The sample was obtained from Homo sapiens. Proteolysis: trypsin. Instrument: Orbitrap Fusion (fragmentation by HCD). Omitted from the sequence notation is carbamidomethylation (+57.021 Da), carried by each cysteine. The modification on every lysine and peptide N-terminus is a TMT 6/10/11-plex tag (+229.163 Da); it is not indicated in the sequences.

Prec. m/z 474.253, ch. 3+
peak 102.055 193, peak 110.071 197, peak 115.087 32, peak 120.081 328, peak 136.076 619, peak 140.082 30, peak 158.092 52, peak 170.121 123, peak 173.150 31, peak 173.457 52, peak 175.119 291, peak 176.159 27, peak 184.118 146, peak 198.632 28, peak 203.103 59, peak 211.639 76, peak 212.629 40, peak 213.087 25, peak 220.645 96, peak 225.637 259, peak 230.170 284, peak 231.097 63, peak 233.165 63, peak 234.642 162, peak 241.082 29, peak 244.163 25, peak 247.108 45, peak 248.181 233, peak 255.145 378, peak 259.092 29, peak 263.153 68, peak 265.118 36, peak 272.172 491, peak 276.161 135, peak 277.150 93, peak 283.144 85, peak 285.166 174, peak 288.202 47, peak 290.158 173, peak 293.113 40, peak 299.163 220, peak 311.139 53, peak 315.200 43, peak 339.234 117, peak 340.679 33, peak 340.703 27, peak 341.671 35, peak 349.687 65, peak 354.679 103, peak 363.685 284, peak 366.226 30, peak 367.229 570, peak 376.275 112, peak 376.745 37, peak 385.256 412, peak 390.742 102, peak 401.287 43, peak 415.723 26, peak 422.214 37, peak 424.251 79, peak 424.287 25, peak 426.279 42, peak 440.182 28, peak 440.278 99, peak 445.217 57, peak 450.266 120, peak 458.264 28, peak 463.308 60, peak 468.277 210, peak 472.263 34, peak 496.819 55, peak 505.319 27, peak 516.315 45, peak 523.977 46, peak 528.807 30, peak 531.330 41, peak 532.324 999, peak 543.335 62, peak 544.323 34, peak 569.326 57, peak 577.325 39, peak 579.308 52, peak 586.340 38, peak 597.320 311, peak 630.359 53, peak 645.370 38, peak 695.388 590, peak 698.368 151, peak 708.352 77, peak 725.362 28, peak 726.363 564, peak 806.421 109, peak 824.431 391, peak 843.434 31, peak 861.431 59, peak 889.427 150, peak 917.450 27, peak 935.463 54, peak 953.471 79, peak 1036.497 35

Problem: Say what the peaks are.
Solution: 175.12 y(1)+ +R; 272.17 y(2)+ +P; 385.26 y(3)+ +L; 532.32 y(4)+ +F; 695.39 y(5)+ +Y; 824.43 y(6)+ +E; 953.47 y(7)+ +E; 367.23 b(1)+ +H; 184.12 b(1)++; 468.28 b(2)+ +T; 234.64 b(2)++; 597.32 b(3)+ +E; 299.16 b(3)++; 726.36 b(4)+ +E; 363.69 b(4)++; 889.43 b(5)+ +Y; 445.22 b(5)++; 1036.50 b(6)+ +F; 158.09 y(1)-NH3+; 255.15 y(2)-NH3+; 806.42 y(6)-H2O+; 935.46 y(7)-H2O+; 450.27 b(2)-H2O+; 225.64 b(2)-H2O++; 579.31 b(3)-H2O+; 290.16 b(3)-H2O++; 708.35 b(4)-H2O+; 354.68 b(4)-H2O++; 339.23 a(1)+; 440.28 a(2)+; 569.33 a(3)+; 698.37 a(4)+; 861.43 a(5)+; 203.10 int TE-CO; 213.09 int TE-H2O; 231.10 int TE; 241.08 int EE-H2O; 259.09 int EE; 265.12 int EY-CO; 283.14 int YF-CO; 293.11 int EY; 311.14 int YF; 440.18 int EYF; 102.06 immonium E; 110.07 immonium H; 120.08 immonium F; 136.08 immonium Y; 230.17 whole tag

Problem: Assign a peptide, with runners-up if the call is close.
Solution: HTEEYFLPR (confident)